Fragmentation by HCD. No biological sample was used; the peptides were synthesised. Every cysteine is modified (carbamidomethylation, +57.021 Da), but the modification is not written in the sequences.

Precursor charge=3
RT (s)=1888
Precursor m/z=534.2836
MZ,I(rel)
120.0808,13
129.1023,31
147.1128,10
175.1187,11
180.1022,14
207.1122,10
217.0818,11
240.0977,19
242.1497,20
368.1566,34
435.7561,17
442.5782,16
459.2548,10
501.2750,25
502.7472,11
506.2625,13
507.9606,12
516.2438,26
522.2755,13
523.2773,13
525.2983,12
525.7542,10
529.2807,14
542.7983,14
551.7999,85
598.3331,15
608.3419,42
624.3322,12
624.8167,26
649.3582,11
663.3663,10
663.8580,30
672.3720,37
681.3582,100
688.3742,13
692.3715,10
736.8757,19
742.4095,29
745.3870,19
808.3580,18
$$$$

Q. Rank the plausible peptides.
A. EQQLTMKPEEIVR, 0.99

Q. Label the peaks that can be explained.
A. y9²⁺ (551.7999), y10²⁺ (608.3419), y11²⁺ (672.3720), b3-H2O (368.1566), y11-NH3²⁺ (663.8580), y6 (742.4095), y8²⁺ (501.2750), int QL (242.1497), b2-H2O (240.0977), y7²⁺ (435.7561), y9-H2O²⁺ (542.7983), y1 (175.1187), y11-H2O²⁺ (663.3663)

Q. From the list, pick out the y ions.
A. y1, y6, y7, y8, y9, y10 and y11.

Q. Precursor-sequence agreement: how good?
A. m/z (calc) = 534.2836; error = 0.0 ppm.

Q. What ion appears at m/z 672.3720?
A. Assignment for m/z 672.3720: y11²⁺, i.e. the last 11 residues (QLTMKPEEIVR), charge 2+.